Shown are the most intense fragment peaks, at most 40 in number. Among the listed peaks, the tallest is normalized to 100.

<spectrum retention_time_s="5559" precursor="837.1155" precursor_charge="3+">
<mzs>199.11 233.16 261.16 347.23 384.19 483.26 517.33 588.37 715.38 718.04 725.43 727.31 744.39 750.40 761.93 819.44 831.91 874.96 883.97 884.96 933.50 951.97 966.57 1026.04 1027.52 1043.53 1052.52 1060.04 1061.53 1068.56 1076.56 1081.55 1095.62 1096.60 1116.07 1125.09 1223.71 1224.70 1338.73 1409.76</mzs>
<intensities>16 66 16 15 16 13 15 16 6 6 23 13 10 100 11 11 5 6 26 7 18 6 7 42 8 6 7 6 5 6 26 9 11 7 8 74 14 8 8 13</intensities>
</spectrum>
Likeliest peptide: FLPTGQVEDIADKEQLHAGISLK
Confidence: 99%
Formula: C112H181N29O36
Monoisotopic mass: 2508.3224 Da
Error: +0.9 ppm
Matched intensity: 84%
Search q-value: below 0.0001
Measured neutral mass: 2508.325 Da
Explained peaks: 199.11 -> internal PT | 233.16 -> a(2)+ | 261.16 -> b(2)+ | 347.23 -> y(3)+ | 384.19 -> internal PTGQ | 483.26 -> internal PTGQV | 517.33 -> y(5)+ | 588.37 -> y(6)+ | 718.04 -> y(20)+++ | 725.43 -> y(7)+ | 750.40 -> y(21)+++ | 761.93 -> y(14)++ | 819.44 -> y(15)++ | 874.96 -> y(16)-H2O++ | 883.97 -> y(16)++ | 933.50 -> y(17)++ | 966.57 -> y(9)+ | 1026.04 -> y(19)++ | 1076.56 -> y(20)++ | 1095.62 -> y(10)+ | 1116.07 -> y(21)-H2O++ | 1125.09 -> y(21)++ | 1223.71 -> y(11)+ | 1338.73 -> y(12)+ | 1409.76 -> y(13)+

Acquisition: Species of origin: Bacillus atrophaeus ATCC 9372. Recorded for this sample: strain: ATCC 9372; material: spores; extract: SDS-PAGE single band, trypsin digest. Protease for the digest: trypsin. The spectra were recorded on Q Exactive HF.